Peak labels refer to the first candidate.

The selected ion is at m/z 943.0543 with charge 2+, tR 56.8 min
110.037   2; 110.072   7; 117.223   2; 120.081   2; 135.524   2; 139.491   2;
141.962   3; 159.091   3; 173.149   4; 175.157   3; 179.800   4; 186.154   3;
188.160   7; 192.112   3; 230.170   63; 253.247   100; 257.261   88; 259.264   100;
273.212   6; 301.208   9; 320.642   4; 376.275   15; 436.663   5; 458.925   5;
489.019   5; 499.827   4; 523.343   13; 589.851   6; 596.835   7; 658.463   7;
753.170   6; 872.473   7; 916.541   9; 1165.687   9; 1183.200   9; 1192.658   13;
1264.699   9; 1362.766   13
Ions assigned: 376.275 = y(1) +K[TMT6plex] | 523.343 = y(2) +F | 301.208 = b(1) +[TMT6plex]-A | 658.463 = b(2) +K[TMT6plex] | 916.541 = b(4) +EE | 1192.658 = b(6) +FE | 596.835 = b(6)++ | 1362.766 = b(8) +AV | 273.212 = a(1) | 120.081 = imm F | 230.170 = intact tag
Suggested sequence: [TMT6plex]-AK[TMT6plex]EEFEAVFK[TMT6plex]
Est. probability: 99%
Mods: a TMT 6/10/11-plex tag on the N-terminus, a TMT 6/10/11-plex tag on K2 and a TMT 6/10/11-plex tag on K10 | Elemental formula: C80[13C]12H144N15[15N]3O23 | Precursor error: -1.3 ppm | Cleavages seen: 6 of 9 | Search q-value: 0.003 | Source protein: Uncharacterized protein (KIW84_045845, A0A9D4XJL4) | Observed mass: 1884.094 Da | Order not shown by the fragments: F5-E6, A7-V8

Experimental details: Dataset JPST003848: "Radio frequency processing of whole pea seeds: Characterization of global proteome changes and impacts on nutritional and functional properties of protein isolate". The sample comes from Lathyrus oleraceus subsp. oleraceus. Sample conditions: material: seed protein isolate. Digestion protease: trypsin. The spectra were recorded on Q Exactive.